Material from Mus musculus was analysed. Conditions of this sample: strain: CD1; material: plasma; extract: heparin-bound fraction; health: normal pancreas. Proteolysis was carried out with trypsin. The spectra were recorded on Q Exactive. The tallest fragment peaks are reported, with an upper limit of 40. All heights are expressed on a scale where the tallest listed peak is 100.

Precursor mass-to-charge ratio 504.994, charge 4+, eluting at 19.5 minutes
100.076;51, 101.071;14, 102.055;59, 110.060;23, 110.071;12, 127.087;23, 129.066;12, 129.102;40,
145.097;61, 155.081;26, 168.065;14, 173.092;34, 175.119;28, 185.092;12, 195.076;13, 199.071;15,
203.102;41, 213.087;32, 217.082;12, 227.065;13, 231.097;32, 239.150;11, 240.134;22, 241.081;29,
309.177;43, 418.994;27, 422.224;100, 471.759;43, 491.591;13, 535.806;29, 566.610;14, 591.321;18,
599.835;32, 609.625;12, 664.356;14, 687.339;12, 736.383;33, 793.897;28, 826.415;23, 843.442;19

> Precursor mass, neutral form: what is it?
Computed: 2015.947 Da. Method: (m/z − 1.00728) × 4.

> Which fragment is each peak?
175.12 y1
309.18 y5(2+)
843.44 y7
422.22 y7(2+)
471.76 y8(2+)
535.81 y9(2+)
599.84 y10(2+)
664.36 y11(2+)
736.38 y13(2+)
793.90 y14(2+)
173.09 b2
826.42 y7-NH3
591.32 y10-NH3(2+)
155.08 b2-H2O
145.10 a2
199.07 int. SE-H2O
203.10 int. TE-CO
213.09 int. TE-H2O
217.08 int. SE
231.10 int. TE
101.07 Imm-Q
102.06 Imm-E

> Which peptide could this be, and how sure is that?
1. ATEEDGSEQKVPEATNRR	confident, 99%